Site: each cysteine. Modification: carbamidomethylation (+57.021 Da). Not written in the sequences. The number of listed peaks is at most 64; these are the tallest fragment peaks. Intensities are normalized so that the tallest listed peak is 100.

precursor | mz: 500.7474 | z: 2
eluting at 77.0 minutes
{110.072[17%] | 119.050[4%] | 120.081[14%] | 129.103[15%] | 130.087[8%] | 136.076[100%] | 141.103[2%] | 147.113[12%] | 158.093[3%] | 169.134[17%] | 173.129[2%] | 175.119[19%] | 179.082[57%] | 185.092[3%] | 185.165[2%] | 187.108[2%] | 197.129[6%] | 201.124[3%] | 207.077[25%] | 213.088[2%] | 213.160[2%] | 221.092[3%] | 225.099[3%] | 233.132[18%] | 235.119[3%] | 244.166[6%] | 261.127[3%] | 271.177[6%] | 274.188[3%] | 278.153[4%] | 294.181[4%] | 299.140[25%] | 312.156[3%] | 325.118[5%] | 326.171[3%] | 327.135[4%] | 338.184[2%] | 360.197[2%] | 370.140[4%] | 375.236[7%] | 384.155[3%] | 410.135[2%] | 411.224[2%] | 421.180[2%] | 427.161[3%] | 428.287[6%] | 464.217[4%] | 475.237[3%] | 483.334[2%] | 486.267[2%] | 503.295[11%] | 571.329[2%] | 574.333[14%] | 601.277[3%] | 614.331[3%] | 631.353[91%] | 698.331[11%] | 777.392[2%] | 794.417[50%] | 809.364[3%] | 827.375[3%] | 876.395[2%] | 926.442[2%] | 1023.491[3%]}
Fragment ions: 175.119 -> y1, 274.188 -> y2, 375.236 -> y3, 503.295 -> y4, 574.333 -> y5, 631.353 -> y6, 794.417 -> y7, 207.077 -> b1, 370.140 -> b2, 427.161 -> b3, 158.093 -> y1-17, 486.267 -> y4-17, 614.331 -> y6-17, 777.392 -> y7-17, 179.082 -> a1, 173.129 -> int. TV-28, 201.124 -> int. TV, 221.092 -> int. YG, 136.076 -> Y immonium
ID: (+43.01)-YYGAQTVR
Assignment confidence: confident
Next best: none in contention
Calculated monoisotopic mass: 999.4774 Da; Explained intensity: 62%; Protein: Fumarate hydratase, mitochondrial (FH, P07954); Organism: Homo sapiens

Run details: Taxon: Homo sapiens. Recorded for this sample: strain: HEK293T; material: cells; method: Q Exactive, data-dependent MS/MS. Digested with trypsin. The spectra were recorded with HCD fragmentation.